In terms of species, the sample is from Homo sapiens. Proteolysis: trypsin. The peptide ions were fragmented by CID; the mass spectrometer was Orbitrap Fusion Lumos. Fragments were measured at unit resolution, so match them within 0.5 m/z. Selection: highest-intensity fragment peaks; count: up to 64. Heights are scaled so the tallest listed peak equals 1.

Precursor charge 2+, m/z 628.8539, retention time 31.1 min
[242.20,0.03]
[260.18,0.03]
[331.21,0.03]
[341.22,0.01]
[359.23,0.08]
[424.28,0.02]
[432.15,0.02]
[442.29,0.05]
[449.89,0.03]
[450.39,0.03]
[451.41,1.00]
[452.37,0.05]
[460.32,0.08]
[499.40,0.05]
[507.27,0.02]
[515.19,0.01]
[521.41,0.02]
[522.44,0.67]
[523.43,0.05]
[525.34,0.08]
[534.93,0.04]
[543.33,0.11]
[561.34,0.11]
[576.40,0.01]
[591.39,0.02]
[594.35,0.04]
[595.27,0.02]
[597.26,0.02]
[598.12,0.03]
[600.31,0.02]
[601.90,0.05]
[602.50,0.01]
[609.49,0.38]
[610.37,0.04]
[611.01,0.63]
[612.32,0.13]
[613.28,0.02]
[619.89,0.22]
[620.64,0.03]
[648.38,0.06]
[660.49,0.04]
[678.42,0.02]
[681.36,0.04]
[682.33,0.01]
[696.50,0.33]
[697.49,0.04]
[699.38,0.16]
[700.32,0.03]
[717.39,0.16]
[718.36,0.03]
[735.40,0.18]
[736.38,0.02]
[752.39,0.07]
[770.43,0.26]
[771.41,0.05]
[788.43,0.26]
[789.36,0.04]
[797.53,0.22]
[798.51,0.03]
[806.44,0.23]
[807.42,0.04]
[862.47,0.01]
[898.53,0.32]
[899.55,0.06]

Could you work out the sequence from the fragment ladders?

In neutral form, the 2+ precursor at m/z 628.8539 has a mass of 1255.693 Da.

y series (read from the C-terminus; start 19.018, water plus a proton):
y1 451.41: +432.39 = K(+304.21)
y2 522.44: +71.03 = A
y3 609.49: +87.05 = S
y4 696.50: +87.01 = S
y5 797.53: +101.03 = T
y6 898.53: +101.00 = T
Step from the final y ion to the whole peptide (MH+): 358.17 = an unread stretch

b ladder as read from the N-terminus, with a proton (1.007) as the base:
b? 260.18: +259.17 = possibly C(+57.02) + V, or M + Q
b? 359.23: +99.05 = V
b? 460.32: +101.09 = T
b? 561.34: +101.02 = T
b? 648.38: +87.04 = S
b? 735.40: +87.02 = S
b? 806.44: +71.04 = A
Beyond the last b ion, up to the whole peptide (MH+, less water): 432.25 = K(+304.21)

Putting the steps together: <259.17>VTTSSAK(tmtpro). This is not a full sequence.

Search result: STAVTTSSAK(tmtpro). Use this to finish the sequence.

STA accounts for the 259.17 gap (calc. 259.117).
Its calculated mass is 1255.694 Da, and the precursor gives 1255.693.

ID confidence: almost certain, 99%
Fragment annotation:
| m/z | ion |
|---|---|
| 451.41 | y1 +K(tmtpro) |
| 522.44 | y2 +A |
| 609.49 | y3 +S |
| 696.50 | y4 +S |
| 797.53 | y5 +T |
| 898.53 | y6 +T |
| 449.89 | y6 2+ |
| 499.40 | y7 2+ +V |
| 534.93 | y8 2+ +A |
| 260.18 | b3 +STA |
| 359.23 | b4 +V |
| 460.32 | b5 +T |
| 561.34 | b6 +T |
| 648.38 | b7 +S |
| 735.40 | b8 +S |
| 806.44 | b9 +A |
| 242.20 | b3-H2O |
| 341.22 | b4-H2O |
| 442.29 | b5-H2O |
| 543.33 | b6-H2O |
| 717.39 | b8-H2O |
| 788.43 | b9-H2O |
| 331.21 | a4 |
| 619.89 | precursor-H2O 2+ |
| 452.37 | y1 13C |
| 523.43 | y2 13C |
| 610.37 | y3 13C |
| 697.49 | y4 13C |
| 718.36 | b8-H2O 13C |
| 736.38 | b8 13C |
| 789.36 | b9-H2O 13C |
| 798.51 | y5 13C |
| 807.42 | b9 13C |
| 899.55 | y6 13C |